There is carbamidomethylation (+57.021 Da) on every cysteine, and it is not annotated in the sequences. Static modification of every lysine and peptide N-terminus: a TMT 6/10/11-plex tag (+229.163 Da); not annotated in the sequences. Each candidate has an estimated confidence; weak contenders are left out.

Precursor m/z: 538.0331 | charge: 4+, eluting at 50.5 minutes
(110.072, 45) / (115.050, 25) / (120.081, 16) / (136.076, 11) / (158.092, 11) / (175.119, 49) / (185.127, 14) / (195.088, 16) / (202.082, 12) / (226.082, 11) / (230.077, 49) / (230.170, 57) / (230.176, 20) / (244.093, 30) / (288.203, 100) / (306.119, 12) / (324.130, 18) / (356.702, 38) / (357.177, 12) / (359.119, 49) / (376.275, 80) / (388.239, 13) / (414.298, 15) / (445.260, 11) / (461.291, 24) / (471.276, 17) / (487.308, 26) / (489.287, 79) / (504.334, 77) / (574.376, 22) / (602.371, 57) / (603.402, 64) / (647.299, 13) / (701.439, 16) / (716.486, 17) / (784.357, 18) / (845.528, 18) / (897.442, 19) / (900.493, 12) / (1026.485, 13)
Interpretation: TGTIVVEGHELHDEDIR (0.99)
Modified residues: only the fixed ones
Elemental formula: C89[13C]4H150N25[15N]O32
Precursor error: +0.9 ppm
Matched intensity: 48%
Protein: Isoleucine--tRNA ligase, cytoplasmic (IARS1, P41252)
Residues: 930-946
Precursor neutral mass: 2148.103 Da
Stretches of unproven order: T1-G2, V6-H9, D13-D15
What each peak is:
(110.072, 45) "imm. H" / (115.050, 25) "unknown" / (120.081, 16) "unknown" / (136.076, 11) "unknown" / (158.092, 11) "y1-NH3" / (175.119, 49) "y1" / (185.127, 14) "unknown" / (195.088, 16) "unknown" / (202.082, 12) "unknown" / (226.082, 11) "unknown" / (230.077, 49) "unknown" / (230.170, 57) "intact tag" / (230.176, 20) "unknown" / (244.093, 30) "unknown" / (288.203, 100) "y2" / (306.119, 12) "int. EGH-H2O" / (324.130, 18) "int. EGH" / (356.702, 38) "unknown" / (357.177, 12) "unknown" / (359.119, 49) "unknown" / (376.275, 80) "unknown" / (388.239, 13) "b2" / (414.298, 15) "unknown" / (445.260, 11) "unknown" / (461.291, 24) "a3" / (471.276, 17) "b3-H2O" / (487.308, 26) "unknown" / (489.287, 79) "b3" / (504.334, 77) "unknown" / (574.376, 22) "a4" / (602.371, 57) "b4" / (603.402, 64) "unknown" / (647.299, 13) "y5" / (701.439, 16) "b5" / (716.486, 17) "unknown" / (784.357, 18) "y6" / (845.528, 18) "unknown" / (897.442, 19) "y7" / (900.493, 12) "unknown" / (1026.485, 13) "y8"

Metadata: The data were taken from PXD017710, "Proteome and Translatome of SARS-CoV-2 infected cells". Source organism: Homo sapiens. Sample details: run type: fraction series; material: cells; fraction: 1. Digestion protease: trypsin. Fragmentation by HCD; spectra measured on Q Exactive HF.